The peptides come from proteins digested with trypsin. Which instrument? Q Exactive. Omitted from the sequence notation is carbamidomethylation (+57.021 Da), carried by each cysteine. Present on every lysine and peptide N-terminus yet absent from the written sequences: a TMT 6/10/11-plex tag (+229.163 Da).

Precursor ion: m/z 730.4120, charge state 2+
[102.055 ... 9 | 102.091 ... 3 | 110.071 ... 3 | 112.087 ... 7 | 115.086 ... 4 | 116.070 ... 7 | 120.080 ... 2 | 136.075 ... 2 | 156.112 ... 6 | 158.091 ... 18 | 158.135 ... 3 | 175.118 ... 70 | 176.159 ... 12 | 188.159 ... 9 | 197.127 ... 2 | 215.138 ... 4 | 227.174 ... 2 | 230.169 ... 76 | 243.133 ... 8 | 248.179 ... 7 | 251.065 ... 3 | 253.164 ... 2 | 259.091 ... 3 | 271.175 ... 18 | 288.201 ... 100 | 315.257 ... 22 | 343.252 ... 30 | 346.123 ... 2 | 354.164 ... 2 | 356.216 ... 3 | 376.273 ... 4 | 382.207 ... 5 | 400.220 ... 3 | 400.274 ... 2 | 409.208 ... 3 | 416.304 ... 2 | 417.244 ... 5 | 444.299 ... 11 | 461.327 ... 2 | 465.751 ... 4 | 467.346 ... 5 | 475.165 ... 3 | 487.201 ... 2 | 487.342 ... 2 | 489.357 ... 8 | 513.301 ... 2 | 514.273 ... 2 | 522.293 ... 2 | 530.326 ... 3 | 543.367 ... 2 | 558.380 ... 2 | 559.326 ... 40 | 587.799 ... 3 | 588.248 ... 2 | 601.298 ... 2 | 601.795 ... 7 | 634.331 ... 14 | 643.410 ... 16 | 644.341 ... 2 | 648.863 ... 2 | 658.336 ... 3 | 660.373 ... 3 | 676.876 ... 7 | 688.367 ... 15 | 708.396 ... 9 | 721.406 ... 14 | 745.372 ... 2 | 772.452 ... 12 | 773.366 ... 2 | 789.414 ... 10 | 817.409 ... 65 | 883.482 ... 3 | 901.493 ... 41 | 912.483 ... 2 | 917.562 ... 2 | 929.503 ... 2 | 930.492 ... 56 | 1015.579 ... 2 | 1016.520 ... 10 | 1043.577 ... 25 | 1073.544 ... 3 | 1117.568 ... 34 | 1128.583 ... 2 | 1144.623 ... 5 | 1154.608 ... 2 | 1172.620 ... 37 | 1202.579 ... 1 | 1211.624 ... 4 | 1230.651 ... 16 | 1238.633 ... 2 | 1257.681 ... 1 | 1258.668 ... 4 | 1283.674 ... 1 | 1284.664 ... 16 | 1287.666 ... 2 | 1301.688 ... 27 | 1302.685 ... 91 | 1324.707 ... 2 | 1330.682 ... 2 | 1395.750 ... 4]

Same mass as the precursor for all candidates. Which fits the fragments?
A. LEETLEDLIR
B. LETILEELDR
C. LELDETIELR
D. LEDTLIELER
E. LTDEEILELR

E (LTDEEILELR).

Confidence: firm
Fragment assignments:
288.201 → y(2)
230.169 → whole tag
175.118 → y(1)
817.409 → b(5)
930.492 → b(6)
901.493 → y(7)
559.326 → b(3)
1172.620 → b(8)
1117.568 → y(9)
343.252 → b(1)
1043.577 → b(7)
315.257 → a(1)
158.091 → y(1)-NH3
271.175 → y(2)-NH3
643.410 → y(5)
688.367 → b(4)
721.406 → p-H2O++
772.452 → y(6)
444.299 → b(2)
789.414 → a(5)
1016.520 → y(8)
102.055 → imm. E
243.133 → EI internal
112.087 → imm. R-NH3
417.244 → y(3)
1144.623 → a(8)
215.138 → EI-CO internal
475.165 → TDEE internal
356.216 → EIL internal
530.326 → y(4)
259.091 → EE internal
660.373 → a(4)
883.482 → y(7)-H2O
400.220 → y(3)-NH3
513.301 → y(4)-NH3
1015.579 → a(7)
227.174 → IL internal
912.483 → b(6)-H2O
1154.608 → b(8)-H2O
416.304 → a(2)
346.123 → TDE internal
487.201 → DEEI internal